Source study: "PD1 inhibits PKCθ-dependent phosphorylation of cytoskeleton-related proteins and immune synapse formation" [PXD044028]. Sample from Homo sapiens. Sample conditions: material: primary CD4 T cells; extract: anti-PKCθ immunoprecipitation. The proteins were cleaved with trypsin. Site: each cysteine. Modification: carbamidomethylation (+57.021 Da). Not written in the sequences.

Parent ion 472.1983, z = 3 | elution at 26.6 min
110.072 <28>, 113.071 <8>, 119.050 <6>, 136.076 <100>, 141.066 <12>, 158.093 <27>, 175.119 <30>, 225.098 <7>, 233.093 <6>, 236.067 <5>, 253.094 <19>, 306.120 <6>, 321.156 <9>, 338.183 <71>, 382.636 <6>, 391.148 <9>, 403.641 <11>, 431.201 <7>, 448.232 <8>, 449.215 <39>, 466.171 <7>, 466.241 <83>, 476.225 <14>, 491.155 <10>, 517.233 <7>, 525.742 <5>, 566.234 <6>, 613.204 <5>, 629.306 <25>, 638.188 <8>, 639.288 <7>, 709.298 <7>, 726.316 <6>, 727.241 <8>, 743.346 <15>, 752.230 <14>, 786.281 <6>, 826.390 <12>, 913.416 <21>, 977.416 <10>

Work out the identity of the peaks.
y(1) (175.12), y(2) (338.18), y(3) (466.24), y(4) (629.31), y(5) (743.35), y(7) (977.42), b(7) (786.28), y(2)-17 (321.16), y(3)-18 (448.23), y(3)-17 (449.22), y(5)-17 (726.32), y(6)-64 (826.39), y(7)-64 (913.42), b(8)-18(2+) (466.17), a(2) (158.09), internal HS (225.10), internal DH (253.09), immonium H (110.07), immonium Y (136.08)

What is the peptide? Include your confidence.
#1 NADHSM[+15.9949]NYQYR [0.99]

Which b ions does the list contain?
b7.

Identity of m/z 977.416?
Assignment for m/z 977.416: y(7), i.e. the last 7 residues (SMNYQYR), charge 1+.

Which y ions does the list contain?
y1, y2, y3, y4, y5 and y7.

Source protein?
Interleukin enhancer-binding factor 3 (ILF3, Q12906), residues 884 to 894.